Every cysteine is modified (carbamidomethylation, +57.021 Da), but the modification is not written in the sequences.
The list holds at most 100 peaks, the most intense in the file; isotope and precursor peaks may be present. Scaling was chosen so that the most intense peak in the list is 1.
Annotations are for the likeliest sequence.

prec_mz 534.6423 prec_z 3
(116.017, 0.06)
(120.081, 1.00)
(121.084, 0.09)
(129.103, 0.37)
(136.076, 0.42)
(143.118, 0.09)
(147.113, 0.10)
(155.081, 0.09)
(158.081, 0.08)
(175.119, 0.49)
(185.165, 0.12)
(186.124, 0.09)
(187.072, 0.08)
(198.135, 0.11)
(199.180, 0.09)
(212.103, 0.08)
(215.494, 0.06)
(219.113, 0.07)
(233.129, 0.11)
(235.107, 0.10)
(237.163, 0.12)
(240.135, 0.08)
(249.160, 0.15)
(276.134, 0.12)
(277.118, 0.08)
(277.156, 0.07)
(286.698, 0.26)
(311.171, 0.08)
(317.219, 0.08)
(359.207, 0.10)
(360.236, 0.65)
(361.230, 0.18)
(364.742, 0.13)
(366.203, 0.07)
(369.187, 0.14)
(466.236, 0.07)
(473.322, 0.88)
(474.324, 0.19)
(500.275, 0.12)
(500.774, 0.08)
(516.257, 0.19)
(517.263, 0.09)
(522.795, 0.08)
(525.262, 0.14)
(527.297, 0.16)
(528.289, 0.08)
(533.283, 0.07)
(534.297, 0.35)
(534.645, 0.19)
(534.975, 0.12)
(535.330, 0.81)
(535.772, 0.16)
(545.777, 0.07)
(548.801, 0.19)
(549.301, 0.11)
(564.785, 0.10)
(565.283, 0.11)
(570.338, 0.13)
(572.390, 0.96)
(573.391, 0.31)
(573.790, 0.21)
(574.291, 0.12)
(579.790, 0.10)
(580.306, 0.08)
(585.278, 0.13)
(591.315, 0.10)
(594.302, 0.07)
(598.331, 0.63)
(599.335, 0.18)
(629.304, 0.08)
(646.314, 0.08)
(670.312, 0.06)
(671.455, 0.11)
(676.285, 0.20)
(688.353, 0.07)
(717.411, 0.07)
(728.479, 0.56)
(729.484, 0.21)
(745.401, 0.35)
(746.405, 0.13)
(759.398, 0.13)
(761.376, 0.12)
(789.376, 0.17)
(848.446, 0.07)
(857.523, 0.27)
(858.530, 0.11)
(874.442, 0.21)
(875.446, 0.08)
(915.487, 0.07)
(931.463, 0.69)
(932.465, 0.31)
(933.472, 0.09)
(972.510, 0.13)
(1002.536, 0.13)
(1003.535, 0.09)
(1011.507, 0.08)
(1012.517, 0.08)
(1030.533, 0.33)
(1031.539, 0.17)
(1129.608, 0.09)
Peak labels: 175.119 y1, 360.236 y3, 473.322 y4, 237.163 y4++, 572.390 y5, 286.698 y5++, 671.455 y6, 728.479 y7, 364.742 y7++, 857.523 y8, 527.297 b4, 598.331 b5, 745.401 b6, 874.442 b7, 931.463 b8, 466.236 b8++, 1030.533 b9, 1129.608 b10, 570.338 a5, 1002.536 a9, 534.645 p+++, 186.124 int GK, 187.072 int EG, 219.113 int AF, 277.118 int FE, 120.081 Imm-F, 121.084 Imm-F 13C, 474.324 y4 13C, 534.975 p+++ 13C, 573.391 y5 13C, 599.335 b5 13C, 729.484 y7 13C, 746.405 b6 13C, 858.530 y8 13C, 875.446 b7 13C, 932.465 b8 13C, 933.472 b8 13C2, 1003.535 a9 13C, 1031.539 b9 13C
Candidate sequences:
- ERLQAFEGVVIGKR | secure
Mods: none
Formula: C71H120N22O20
Calculated mass: 1600.9049 Da
Mass error: +0.1 ppm
Explained intensity: 58%
Cleavages seen: 9 of 13
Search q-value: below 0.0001
Order not shown by the fragments: E1-Q4, G12-K13

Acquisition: Proteins were subjected to digestion with trypsin. MS instrument: Q Exactive HF-X | fragmentation: HCD.